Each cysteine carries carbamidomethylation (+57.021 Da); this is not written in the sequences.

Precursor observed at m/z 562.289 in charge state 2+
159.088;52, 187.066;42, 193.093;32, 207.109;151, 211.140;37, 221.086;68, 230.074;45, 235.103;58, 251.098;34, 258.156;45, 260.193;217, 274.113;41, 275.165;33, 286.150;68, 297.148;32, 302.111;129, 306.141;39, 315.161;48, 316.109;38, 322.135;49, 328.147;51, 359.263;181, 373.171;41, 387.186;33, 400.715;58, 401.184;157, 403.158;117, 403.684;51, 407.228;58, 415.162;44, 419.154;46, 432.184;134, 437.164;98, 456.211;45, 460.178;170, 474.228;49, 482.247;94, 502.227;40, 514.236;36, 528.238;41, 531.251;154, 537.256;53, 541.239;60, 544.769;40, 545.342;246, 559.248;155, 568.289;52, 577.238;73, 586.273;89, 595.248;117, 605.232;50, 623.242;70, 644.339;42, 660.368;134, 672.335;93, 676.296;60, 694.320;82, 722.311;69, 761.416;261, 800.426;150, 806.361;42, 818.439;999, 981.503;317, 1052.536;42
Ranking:
- AAYGTDWVLK (prob. 99%)
Mods: none | Calculated mass: 1122.5710 Da | Taxon: Pseudomonas phage | Neutral mass: 1122.563 Da | Order not fixed by the main ion series: L9-K10
Matched peaks: {"818.439": "y_7", "981.503": "y_8", "761.416": "y_6", "545.342": "y_4", "260.193": "y_2", "359.263": "y_3", "460.178": "int. GTDW", "800.426": "y_7-H2O", "660.368": "y_5", "302.111": "int. DW", "403.158": "int. TDW", "437.164": "int. YGTD", "482.247": "y_8-H2O^2", "400.715": "y_7-H2O^2", "1052.536": "y_9", "502.227": "int. TDWV", "306.141": "b_3"}

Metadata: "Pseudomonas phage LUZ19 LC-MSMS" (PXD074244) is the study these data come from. The sample derives from Pseudomonas phage LUZ19. Proteolysis was carried out with trypsin. Spectra from impact II.